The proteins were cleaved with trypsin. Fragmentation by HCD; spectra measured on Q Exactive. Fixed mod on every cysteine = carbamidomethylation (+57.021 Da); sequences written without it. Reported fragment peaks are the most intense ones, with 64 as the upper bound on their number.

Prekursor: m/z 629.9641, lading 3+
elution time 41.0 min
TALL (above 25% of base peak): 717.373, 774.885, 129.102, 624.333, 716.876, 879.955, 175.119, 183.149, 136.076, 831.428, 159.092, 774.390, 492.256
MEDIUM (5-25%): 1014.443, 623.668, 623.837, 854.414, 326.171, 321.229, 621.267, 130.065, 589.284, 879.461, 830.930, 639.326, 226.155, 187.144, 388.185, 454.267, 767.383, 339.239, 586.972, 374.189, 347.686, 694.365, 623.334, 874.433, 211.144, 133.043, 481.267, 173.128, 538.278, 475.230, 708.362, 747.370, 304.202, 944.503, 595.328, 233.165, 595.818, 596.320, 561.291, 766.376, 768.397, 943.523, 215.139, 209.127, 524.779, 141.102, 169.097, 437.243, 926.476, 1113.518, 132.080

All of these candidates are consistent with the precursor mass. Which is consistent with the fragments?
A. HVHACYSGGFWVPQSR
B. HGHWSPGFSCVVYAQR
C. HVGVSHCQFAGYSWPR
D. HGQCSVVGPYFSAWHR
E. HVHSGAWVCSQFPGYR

(E)

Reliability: 99%
Fragment ions: 175.119: y1 +R, 492.256: y4 +PGY, 639.326: y5 +F, 767.383: y6 +Q, 854.414: y7 +S, 1014.443: y8 +C, 1113.518: y9 +V, 374.189: b3 +HVH, 589.284: b6 +SGA, 388.185: b7^2+ +W, 874.433: b8 +V, 475.230: y4-17, 561.291: a6, 133.043: imm(C(cam)), 136.076: imm(Y), 159.092: imm(W)